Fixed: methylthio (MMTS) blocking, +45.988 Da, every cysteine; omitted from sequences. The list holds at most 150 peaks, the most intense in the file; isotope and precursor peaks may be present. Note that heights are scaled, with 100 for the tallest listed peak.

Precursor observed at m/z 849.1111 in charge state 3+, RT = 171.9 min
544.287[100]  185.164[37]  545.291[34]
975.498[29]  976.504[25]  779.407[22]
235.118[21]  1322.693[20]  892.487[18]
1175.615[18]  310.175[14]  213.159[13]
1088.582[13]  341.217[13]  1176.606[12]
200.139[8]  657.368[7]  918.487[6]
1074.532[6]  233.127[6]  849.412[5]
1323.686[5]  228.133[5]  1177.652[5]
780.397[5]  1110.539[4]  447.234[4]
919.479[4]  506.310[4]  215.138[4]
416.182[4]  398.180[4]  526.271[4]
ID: VLGTQEFFSTIFSIGNFIPHYK
P(correct): 0.99
Also possible: none found
Modifications: none | Calculated mass: 2544.3053 Da | Share of listed intensity explained: 76% | Cleavages seen: 11 of 21 | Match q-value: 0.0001 | From protein: Protein PER1 (PER1, P25625) | Organism: Saccharomyces cerevisiae | Order not shown by the fragments: V1-L2, G3-T10, N16-F17, Y21-K22
Identified fragments: y2 at 310.175, y3 at 447.234, y4 at 544.287, y5 at 657.368, y7 at 918.487, y8 at 975.498, y9 at 1088.582, y10 at 1175.615, y11 at 1322.693, b2 at 213.159, b10 at 1110.539, y4-H2O at 526.271, a2 at 185.164, int(TI) at 215.138, int(PH) at 235.118, int(PHY) at 398.180, y4 isotope at 545.291, y8 isotope at 976.504, y11 isotope at 1323.686

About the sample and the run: Taxon: Saccharomyces cerevisiae. Sample details: material: whole cell lysate, affinity pulldown eluate; medium: YPD; time: mid-exponential phase. Proteolytic enzyme: trypsin. Measurements were performed with Q Exactive as the instrument.